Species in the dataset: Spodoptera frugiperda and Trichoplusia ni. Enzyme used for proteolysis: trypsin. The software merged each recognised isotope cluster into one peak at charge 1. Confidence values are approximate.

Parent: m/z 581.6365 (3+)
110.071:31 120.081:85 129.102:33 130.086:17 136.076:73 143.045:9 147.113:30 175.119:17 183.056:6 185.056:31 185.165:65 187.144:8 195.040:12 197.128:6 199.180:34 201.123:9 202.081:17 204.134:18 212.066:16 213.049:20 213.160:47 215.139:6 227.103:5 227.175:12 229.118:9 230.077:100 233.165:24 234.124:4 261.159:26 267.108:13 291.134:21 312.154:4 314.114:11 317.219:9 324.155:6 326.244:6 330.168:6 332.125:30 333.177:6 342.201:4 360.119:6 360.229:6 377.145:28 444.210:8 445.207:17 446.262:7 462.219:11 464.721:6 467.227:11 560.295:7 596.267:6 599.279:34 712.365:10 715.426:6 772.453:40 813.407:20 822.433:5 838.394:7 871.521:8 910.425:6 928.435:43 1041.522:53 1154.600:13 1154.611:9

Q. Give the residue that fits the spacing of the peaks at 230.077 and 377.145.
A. The spacing of 147.068 matches phenylalanine (F), whose residue mass is 147.068.

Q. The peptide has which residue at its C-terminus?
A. Lysine (K)

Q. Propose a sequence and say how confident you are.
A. DNFLVLLDTLHEEGK - 99%

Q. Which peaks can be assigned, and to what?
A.
147.113 → y1 +K
204.134 → y2 +G
333.177 → y3 +E
462.219 → y4 +E
599.279 → y5 +H
712.365 → y6 +L
813.407 → y7 +T
928.435 → y8 +D
464.721 → y8++
1041.522 → y9 +L
1154.600 → y10 +L
230.077 → b2 +DN
377.145 → b3 +F
129.102 → y1-H2O
130.086 → y1-NH3
444.210 → y4-H2O
291.134 → y5-H2O++
910.425 → y8-H2O
212.066 → b2-H2O
213.049 → b2-NH3
360.119 → b3-NH3
202.081 → a2
185.165 → internal LV-CO
187.144 → internal TL-CO
197.128 → internal TL-H2O
199.180 → internal LL-CO
201.123 → internal LD-CO
213.160 → internal LV
215.139 → internal TL
227.175 → internal LL
229.118 → internal LD
233.165 → internal FL-CO
261.159 → internal FL
267.108 → internal HE
312.154 → internal LDT-H2O
326.244 → internal LVL
330.168 → internal LDT
342.201 → internal LLD
360.229 → internal FLV
467.227 → internal DTLH
110.071 → immonium H
120.081 → immonium F

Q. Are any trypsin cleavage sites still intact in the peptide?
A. The peptide contains none.

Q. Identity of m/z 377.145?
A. The ion b3 gives the peak at m/z 377.145; it corresponds to the first 3 residues (DNF), charge 1+.

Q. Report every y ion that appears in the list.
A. y1, y2, y3, y4, y5, y6, y7, y8, y9 and y10.

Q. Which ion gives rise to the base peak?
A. The peak at m/z 230.077 is assigned to b2, which represents the first 2 residues (DN), charge 1+.